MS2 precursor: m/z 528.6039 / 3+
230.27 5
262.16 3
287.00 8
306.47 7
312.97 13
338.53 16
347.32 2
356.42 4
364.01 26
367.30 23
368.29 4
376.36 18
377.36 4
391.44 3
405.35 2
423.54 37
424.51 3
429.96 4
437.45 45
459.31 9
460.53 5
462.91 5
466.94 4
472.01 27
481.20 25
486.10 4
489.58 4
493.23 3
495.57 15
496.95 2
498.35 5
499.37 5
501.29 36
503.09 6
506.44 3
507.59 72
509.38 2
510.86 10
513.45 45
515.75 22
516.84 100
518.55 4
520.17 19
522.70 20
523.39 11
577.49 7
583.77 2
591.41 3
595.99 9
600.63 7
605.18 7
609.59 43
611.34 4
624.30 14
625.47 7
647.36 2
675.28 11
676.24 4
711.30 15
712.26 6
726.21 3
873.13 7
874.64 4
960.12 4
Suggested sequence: (+229.16)-HPM(+15.99)DFSTM(+15.99)K(+229.16) (prob. 0.99)
Elemental formula: C63[13C]8H112N14[15N]2O20S2
Theoretical neutral mass: 1582.7889 Da
Bonds covered: 7 of 8
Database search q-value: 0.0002
Organism: Homo sapiens
Explained peaks: 312.97 y3++, 356.42 y4++, 364.01 b4++, 367.30 b1, 368.29 b1 isotope, 376.36 y1, 377.36 y1 isotope, 429.96 y5++, 437.45 b5++, 472.01 b6-H2O++, 481.20 b6++, 523.39 y2, 595.99 b8-H2O++, 609.59 y8++, 611.34 b3, 624.30 y3, 625.47 y3 isotope

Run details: Material from Homo sapiens was analysed. Sample conditions: run type: fraction series; material: hiPSC-derived pancreatic endocrine cells and adult pancreatic islets (mixed in TMT pool); extract: basic pH reversed-phase peptide fraction. The proteins were cleaved with trypsin. Note that the data were acquired on Orbitrap Fusion with CID fragmentation. MS2 resolution: low (0.5 m/z tolerance).